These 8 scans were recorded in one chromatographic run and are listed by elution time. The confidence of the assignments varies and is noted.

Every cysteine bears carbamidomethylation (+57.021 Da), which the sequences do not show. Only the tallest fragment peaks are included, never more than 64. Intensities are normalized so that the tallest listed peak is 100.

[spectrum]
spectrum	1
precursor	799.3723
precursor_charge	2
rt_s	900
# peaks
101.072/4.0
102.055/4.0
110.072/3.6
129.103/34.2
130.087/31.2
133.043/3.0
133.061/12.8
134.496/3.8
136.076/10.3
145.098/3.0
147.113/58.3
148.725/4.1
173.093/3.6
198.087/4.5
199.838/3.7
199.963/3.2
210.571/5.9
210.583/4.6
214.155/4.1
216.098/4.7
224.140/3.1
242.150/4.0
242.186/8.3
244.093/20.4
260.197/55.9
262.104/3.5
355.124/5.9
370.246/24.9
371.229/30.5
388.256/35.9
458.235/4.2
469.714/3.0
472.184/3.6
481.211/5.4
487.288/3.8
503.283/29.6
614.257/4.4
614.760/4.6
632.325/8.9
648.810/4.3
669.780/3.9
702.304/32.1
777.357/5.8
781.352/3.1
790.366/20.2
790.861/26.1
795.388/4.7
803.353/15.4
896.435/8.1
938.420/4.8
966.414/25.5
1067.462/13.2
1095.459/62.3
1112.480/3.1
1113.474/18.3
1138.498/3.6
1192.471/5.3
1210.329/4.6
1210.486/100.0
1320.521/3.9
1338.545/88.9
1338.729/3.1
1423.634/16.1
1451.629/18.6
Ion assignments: 147.113 = y1, 260.197 = y2, 388.256 = y3, 503.283 = y4, 632.325 = y5, 795.388 = y6, 896.435 = y7, 648.810 = y10 2+, 173.093 = b2, 458.235 = b4, 702.304 = b6, 803.353 = b7, 966.414 = b8, 1095.459 = b9, 1210.486 = b10, 1338.545 = b11, 669.780 = b11 2+, 1451.629 = b12, 129.103 = y1-H2O, 130.087 = y1-NH3, 242.186 = y2-H2O, 370.246 = y3-H2O, 371.229 = y3-NH3, 1192.471 = b10-H2O, 145.098 = a2, 938.420 = a8, 1067.462 = a9, 1423.634 = a12, 790.366 = precursor-H2O 2+, 790.861 = precursor-NH3 2+, 214.155 = int(QI-CO), 216.098 = int(N[+0.9840]Q-CO), 242.150 = int(QI), 244.093 = int(N[+0.9840]Q), 101.072 = Q immonium, 102.055 = E immonium, 136.076 = Y immonium
Proposed peptide: ATEREDTYEN[+0.9840]QIK, probability 0.99
Error: +2.1 ppm
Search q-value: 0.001
Protein: Tropomyosin-like (LOC116303629, A0A6P8IPS3)

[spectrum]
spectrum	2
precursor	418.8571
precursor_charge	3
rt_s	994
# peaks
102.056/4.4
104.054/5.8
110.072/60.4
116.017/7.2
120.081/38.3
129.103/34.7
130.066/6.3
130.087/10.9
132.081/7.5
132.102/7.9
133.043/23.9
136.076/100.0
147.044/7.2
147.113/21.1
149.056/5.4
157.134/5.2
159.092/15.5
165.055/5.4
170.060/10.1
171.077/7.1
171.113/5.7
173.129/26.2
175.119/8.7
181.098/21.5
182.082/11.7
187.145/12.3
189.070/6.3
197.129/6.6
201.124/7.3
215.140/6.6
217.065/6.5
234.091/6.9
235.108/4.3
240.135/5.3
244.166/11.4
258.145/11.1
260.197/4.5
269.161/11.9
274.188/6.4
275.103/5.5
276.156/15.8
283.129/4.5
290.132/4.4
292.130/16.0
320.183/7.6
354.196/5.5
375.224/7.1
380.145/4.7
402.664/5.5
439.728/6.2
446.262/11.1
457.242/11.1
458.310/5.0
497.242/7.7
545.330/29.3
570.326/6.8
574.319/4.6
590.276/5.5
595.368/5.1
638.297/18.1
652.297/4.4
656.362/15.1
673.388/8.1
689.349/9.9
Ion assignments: 132.102 = y1, 269.161 = y2, 457.242 = y4, 570.326 = y5, 354.196 = y6 2+, 439.728 = y8 2+, 497.242 = y9 2+, 133.043 = a1, 234.091 = a2, 110.072 = H immonium
Proposed peptide: CTDGNHLTSHL, probability 0.90
Error: +2.9 ppm
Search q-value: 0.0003

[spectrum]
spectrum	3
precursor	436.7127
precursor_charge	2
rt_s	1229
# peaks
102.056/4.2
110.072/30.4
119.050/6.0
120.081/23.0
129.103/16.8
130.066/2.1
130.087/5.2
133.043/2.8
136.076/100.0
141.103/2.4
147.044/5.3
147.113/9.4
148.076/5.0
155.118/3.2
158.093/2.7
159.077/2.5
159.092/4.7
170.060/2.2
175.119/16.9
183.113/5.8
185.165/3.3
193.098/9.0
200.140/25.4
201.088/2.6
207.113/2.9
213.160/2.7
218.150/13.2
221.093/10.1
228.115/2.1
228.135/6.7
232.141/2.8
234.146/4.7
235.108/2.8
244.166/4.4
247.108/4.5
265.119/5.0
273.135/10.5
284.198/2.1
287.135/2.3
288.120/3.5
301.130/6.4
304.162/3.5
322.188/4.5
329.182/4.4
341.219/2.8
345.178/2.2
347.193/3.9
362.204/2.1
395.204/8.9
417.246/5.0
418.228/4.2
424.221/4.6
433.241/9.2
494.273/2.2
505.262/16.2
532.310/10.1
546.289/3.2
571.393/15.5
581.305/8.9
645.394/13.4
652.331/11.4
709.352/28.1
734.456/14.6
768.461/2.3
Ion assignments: 147.113 = y1, 218.150 = y2, 347.193 = y3, 418.228 = y4, 505.262 = y5, 652.331 = y6, 709.352 = y7, 221.093 = b2, 129.103 = y1-H2O, 130.087 = y1-NH3, 200.140 = y2-H2O, 329.182 = y3-H2O, 193.098 = a2, 159.077 = int(SA), 201.088 = int(AE), 207.113 = int(FS-CO), 235.108 = int(FS), 288.120 = int(SAE), 102.056 = E immonium, 120.081 = F immonium, 136.076 = Y immonium
Proposed peptide: YGFSAEAK, probability 0.99
Error: +3.7 ppm
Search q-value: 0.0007
Protein: Transgelin-3-like (LOC116290246, A0A6P8H9H3)

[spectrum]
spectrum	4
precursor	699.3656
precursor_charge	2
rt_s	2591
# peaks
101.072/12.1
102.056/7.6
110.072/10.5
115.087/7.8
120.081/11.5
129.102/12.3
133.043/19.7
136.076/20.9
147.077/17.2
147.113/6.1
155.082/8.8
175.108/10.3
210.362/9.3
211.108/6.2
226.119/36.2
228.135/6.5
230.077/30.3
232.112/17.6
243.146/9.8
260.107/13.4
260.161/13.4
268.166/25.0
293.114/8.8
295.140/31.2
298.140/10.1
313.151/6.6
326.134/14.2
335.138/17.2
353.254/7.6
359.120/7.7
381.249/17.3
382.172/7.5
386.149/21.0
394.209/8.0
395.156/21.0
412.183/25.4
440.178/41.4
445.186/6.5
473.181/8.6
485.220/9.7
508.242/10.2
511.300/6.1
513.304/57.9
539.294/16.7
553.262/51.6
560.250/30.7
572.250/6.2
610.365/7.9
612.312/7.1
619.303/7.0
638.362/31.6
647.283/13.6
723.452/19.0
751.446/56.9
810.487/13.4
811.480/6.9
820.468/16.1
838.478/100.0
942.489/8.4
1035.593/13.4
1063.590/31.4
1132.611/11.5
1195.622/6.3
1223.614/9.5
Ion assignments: 175.108 = y2, 335.138 = y3, 560.250 = y5, 647.283 = y6, 539.294 = b5, 638.362 = b6, 751.446 = b7, 838.478 = b8, 1063.590 = b10, 1223.614 = b11, 612.312 = b11 2+, 445.186 = y4-H2O, 820.468 = b8-H2O, 511.300 = a5, 610.365 = a6, 723.452 = a7, 810.487 = a8, 1035.593 = a10, 1195.622 = a11, 268.166 = int(APV), 295.140 = int(SPQ-H2O), 313.151 = int(SPQ), 386.149 = int(PQC), 473.181 = int(SPQC), 485.220 = int(PQCV), 101.072 = Q immonium, 133.043 = C(cam) immonium
Proposed peptide: DRAPVVLSPQCVG, probability 0.99
Error: +2.4 ppm
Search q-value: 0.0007
Protein: Ras GTPase-activating protein-binding protein 1-like (LOC116297612, A0A6P8I1S4)

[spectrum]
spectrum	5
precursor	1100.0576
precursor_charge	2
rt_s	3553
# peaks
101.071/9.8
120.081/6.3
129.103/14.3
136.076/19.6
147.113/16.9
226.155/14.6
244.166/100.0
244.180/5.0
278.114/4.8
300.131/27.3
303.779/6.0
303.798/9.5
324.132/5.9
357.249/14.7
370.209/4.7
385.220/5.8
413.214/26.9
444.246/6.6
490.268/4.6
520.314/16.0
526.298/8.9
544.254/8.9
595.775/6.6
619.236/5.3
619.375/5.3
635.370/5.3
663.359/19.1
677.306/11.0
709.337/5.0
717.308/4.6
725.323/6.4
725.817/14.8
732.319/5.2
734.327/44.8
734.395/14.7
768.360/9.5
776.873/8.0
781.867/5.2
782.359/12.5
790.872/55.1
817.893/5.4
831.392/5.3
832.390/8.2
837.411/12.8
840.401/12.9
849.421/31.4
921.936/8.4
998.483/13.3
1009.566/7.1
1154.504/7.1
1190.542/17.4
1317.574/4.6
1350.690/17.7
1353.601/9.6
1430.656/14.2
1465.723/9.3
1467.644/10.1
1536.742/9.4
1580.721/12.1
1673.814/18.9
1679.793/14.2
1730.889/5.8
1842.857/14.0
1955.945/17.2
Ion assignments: -
Proposed peptide: unidentified

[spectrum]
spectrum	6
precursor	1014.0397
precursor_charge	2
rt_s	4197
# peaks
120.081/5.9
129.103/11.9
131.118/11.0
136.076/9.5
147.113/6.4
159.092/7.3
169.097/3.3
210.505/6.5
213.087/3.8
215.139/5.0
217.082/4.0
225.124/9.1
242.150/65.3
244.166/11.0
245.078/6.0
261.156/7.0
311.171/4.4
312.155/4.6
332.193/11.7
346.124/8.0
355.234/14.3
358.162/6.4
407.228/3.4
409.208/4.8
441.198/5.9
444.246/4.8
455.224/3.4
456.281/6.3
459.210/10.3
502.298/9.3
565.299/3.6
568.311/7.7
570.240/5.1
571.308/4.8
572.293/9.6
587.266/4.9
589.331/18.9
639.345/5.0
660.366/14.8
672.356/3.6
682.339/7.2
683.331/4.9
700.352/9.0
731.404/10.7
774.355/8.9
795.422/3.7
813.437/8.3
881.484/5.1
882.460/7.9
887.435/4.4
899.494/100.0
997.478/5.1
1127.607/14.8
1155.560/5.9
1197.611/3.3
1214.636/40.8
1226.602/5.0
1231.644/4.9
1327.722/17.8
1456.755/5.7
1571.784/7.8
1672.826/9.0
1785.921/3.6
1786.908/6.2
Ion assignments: 147.113 = y1, 261.156 = y2, 332.193 = y3, 502.298 = y5, 589.331 = y6, 660.366 = y7, 731.404 = y8, 899.494 = y10, 1127.607 = y12, 1214.636 = y13, 1327.722 = y14, 1456.755 = y15, 1571.784 = y16, 1672.826 = y17, 1785.921 = y18, 242.150 = b2, 355.234 = b3, 456.281 = b4, 571.308 = b5, 700.352 = b6, 813.437 = b7, 129.103 = y1-H2O, 881.484 = y10-H2O, 1197.611 = y13-NH3, 225.124 = b2-NH3, 682.339 = b6-H2O, 683.331 = b6-NH3, 795.422 = b7-H2O, 882.460 = b8-H2O, 997.478 = b9-H2O, 672.356 = a6, 169.097 = int(PA), 215.139 = int(LT), 217.082 = int(TD), 245.078 = int(DE), 311.171 = int(PAAA), 346.124 = int(TDE), 358.162 = int(DEL), 455.224 = int(PAAASG), 459.210 = int(LTDE)
Proposed peptide: LQLTDELSDIPAAASGIANK, probability 0.99
Error: +3.3 ppm
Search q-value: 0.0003
Protein: Charged multivesicular body protein 2a-like (LOC116297379, A0A6P8I1Q4)

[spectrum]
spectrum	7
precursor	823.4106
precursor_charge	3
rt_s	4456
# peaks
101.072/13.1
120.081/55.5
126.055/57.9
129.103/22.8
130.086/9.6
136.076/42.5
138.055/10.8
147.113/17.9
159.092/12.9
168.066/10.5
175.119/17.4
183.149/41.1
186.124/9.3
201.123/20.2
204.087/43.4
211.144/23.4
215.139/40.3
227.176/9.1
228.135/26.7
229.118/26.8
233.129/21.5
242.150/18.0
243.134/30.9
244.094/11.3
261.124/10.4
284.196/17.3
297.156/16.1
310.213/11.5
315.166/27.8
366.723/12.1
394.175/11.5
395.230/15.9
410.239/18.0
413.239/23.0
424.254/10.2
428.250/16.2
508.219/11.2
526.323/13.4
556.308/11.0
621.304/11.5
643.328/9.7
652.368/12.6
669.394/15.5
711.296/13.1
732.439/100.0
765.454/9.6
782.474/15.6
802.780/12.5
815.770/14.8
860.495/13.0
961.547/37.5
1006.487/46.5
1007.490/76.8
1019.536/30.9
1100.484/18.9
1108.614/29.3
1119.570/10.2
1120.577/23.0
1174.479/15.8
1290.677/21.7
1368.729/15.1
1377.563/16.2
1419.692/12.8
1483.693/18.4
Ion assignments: 175.119 = y1, 732.439 = y6, 366.723 = y6 2+, 860.495 = y7, 961.547 = y8, 1108.614 = y9, 1368.729 = y11, 229.118 = b2, 643.328 = b6, 1100.484 = b10, 201.123 = a2, 101.072 = Q immonium, 120.081 = F immonium, 136.076 = Y immonium
Proposed peptide: IDISDVNDNNPYFTQPIYLAR, probability 0.90
Error: +3.2 ppm
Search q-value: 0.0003
Protein: Protocadherin-like protein (LOC116305383, A0A6P8IZC5)

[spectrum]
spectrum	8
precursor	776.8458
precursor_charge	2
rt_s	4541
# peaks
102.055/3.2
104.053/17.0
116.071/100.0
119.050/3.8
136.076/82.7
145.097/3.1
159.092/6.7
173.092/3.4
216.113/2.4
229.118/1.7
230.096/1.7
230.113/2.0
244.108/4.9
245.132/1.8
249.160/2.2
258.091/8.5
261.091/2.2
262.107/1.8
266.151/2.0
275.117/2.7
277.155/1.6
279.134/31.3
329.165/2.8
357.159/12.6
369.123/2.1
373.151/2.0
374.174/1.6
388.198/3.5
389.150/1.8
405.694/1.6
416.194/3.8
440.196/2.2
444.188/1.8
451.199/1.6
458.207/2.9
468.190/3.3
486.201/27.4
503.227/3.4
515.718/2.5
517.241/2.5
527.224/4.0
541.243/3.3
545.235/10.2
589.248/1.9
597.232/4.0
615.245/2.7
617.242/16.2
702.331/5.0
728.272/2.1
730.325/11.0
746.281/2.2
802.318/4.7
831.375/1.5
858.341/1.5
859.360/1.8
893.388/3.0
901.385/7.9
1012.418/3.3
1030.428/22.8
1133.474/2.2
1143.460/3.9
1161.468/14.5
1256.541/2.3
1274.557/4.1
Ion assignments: 116.071 = y1, 279.134 = y2, 173.092 = b2, 230.113 = b3, 416.194 = b4, 545.235 = b5, 802.318 = b7, 901.385 = b8, 1030.428 = b9, 1161.468 = b10, 1274.557 = b11, 893.388 = y7-H2O, 527.224 = b5-H2O, 1012.418 = b9-H2O, 1143.460 = b10-H2O, 1256.541 = b11-H2O, 145.097 = a2, 388.198 = a4, 517.241 = a5, 1133.474 = a10, 216.113 = int(GW-CO), 229.118 = int(VE), 230.096 = int(PC-CO), 244.108 = int(GW), 245.132 = int(ML), 249.160 = int(LY-CO), 258.091 = int(PC), 261.091 = int(EM), 277.155 = int(LY), 357.159 = int(PCV), 373.151 = int(GWE), 374.174 = int(EML), 389.150 = int(CVE), 444.188 = int(AGWE), 486.201 = int(EPCV), 617.242 = int(PCVEM), 730.325 = int(PCVEML), 102.055 = E immonium, 104.053 = M immonium, 136.076 = Y immonium, 159.092 = W immonium
Proposed peptide: TAGWEPCVEMLYP, probability 0.99
Error: +2.1 ppm
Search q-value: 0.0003

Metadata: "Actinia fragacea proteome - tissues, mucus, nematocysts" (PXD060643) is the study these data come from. The sample material stems from Actinia fragacea. The sample: extract: SDT buffer protein extract, trypsin digest. Enzymatic digestion was performed using trypsin. The instrument in this experiment was Q Exactive HF; ions were fragmented by HCD.